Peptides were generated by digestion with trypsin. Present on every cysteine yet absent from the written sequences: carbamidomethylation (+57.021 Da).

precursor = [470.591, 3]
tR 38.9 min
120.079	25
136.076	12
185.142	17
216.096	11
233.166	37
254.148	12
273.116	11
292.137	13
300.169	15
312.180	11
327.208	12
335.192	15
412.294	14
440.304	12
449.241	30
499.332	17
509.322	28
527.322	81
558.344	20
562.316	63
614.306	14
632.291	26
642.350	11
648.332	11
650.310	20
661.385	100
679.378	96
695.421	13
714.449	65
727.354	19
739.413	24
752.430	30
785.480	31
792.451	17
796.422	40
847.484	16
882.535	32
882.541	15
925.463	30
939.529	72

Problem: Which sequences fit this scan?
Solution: ASIYQSVVINTSK, probability 0.99

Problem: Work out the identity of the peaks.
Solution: 136.076: immonium Y | 254.148: b(3)-H2O | 335.192: y(3) | 562.316: y(5) | 650.310: b(6) | 661.385: y(6) | 847.484: y(8)